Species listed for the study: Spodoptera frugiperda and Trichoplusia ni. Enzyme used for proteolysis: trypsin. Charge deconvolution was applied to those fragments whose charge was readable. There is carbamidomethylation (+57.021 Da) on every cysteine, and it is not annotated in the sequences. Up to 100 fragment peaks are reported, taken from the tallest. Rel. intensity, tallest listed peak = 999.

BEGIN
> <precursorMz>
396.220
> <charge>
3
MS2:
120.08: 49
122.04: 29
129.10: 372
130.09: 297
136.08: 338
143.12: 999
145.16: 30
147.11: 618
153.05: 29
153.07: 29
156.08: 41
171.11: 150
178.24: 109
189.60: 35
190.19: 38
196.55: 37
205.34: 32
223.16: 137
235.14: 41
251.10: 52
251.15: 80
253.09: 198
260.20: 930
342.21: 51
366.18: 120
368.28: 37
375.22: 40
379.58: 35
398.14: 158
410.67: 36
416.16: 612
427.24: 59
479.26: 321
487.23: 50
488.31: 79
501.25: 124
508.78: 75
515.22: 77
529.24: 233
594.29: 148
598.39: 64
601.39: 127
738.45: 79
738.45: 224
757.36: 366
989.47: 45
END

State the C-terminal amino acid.
It is lysine (K).

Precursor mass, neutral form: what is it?
Subtract 1.00728 from the m/z and multiply the result by 3: 1185.638 Da.

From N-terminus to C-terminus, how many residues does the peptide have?
Residue count: 10.

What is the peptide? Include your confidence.
AVYDHIIDLK (confident, 99%)

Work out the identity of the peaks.
147.11 [y1 +K]; 260.20 [y2 +L]; 375.22 [y3 +D]; 488.31 [y4 +I]; 601.39 [y5 +I]; 738.45 [y6 +H]; 427.24 [y7^2 +D]; 508.78 [y8^2 +Y]; 171.11 [b2 +AV]; 129.10 [y1-H2O]; 130.09 [y1-NH3]; 143.12 [a2]; 223.16 [internal-HI-CO]; 251.15 [internal-HI]; 253.09 [internal-DH]; 342.21 [internal-IID]; 366.18 [internal-DHI]; 416.16 [internal-YDH]; 479.26 [internal-DHII]; 529.24 [internal-YDHI]; 136.08 [Y immonium]

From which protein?
Pre-mRNA-splicing factor SYF1 (LOC118273730, A0A2H1X083, Spodoptera frugiperda), residues 502 to 511; the same sequence is also encoded elsewhere (other genes: 1).

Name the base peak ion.
The ion at m/z 143.12 is a2, corresponding to the first 2 residues (AV), charge 1+, minus CO.